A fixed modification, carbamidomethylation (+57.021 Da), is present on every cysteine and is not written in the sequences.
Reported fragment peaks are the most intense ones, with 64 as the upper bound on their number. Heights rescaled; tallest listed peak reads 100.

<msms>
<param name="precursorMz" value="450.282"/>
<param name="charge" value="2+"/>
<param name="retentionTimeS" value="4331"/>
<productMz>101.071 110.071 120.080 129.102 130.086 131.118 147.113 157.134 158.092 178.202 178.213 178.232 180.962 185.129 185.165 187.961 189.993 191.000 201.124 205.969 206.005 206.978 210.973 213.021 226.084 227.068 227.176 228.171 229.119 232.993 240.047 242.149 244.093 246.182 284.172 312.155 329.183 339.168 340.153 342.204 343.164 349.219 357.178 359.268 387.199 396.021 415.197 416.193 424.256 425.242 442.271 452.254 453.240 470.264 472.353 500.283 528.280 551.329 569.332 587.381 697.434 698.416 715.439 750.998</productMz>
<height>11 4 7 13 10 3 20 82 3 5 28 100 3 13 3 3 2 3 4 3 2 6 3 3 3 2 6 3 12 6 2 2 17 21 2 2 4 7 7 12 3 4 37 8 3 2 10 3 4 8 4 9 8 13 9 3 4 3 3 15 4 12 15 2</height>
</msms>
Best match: ALQDLLVK
Reliability: 99%
Modifications: none; Chemical formula: C41H74N10O12; Intensity explained: 48%; Bond coverage: 6 of 7; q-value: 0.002; Measured neutral mass: 898.549 Da; Order not fixed by the main ion series: A1-L2
Annotated peaks: 157.134 (a2) | 357.178 (internal-LQD) | 246.182 (y2) | 147.113 (y1) | 715.439 (y6) | 587.381 (y5) | 129.102 (y1-H2O) | 185.129 (b2) | 470.264 (internal-LQDL) | 698.416 (y6-NH3) | 342.204 (internal-DLL) | 101.071 (imm Q) | 130.086 (y1-NH3) | 472.353 (y4) | 359.268 (y3) | 349.219 (y6-H2O^2+) | 697.434 (y6-H2O) | 228.171 (y2-H2O)

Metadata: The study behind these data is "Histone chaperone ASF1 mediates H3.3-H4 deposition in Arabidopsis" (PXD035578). The sample was obtained from Arabidopsis thaliana. Recorded for this sample: strain: Col-0; method: IP-MS, 140 min gradient, Orbitrap. Digestion was done with trypsin. Fragmentation by HCD.